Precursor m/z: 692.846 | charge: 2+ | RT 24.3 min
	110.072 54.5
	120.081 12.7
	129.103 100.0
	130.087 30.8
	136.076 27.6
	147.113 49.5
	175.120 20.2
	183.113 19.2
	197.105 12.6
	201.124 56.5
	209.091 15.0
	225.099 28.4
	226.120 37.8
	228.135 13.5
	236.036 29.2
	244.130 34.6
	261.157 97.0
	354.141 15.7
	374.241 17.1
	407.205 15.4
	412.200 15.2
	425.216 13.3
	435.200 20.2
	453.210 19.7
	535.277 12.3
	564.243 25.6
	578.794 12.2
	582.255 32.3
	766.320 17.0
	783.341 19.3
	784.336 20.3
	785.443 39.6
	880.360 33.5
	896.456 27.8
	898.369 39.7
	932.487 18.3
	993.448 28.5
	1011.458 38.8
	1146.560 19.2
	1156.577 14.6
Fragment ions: H immonium at 110.072, y1-H2O at 129.103, y1-NH3 at 130.087, y1 at 147.113, int. SH-CO at 197.105, a2 at 201.124, int. SH at 225.099, int. NL at 228.135, y2-NH3 at 244.130, y2 at 261.157, int. SHE at 354.141, y3 at 374.241, a4 at 425.216, b4-H2O at 435.200, b4 at 453.210, y8(2+) at 535.277, b5-H2O at 564.243, y9(2+) at 578.794, b5 at 582.255, b6-H2O at 766.320, b6 at 784.336, b7-H2O at 880.360, b7 at 898.369, y7 at 932.487, b8-H2O at 993.448, b8 at 1011.458, y9 at 1156.577
Potential peptides:
#1 EVSHEW[Oxidation]NLINK (90%)
Mods: oxidation on W6 | Formula: C61H93N17O20 | Intensity explained: 74% | Backbone bonds with an ion: 9 of 10 | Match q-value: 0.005 | Measured neutral mass: 1383.677 Da

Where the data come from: The sample was digested using trypsin. Method used for fragmentation: HCD.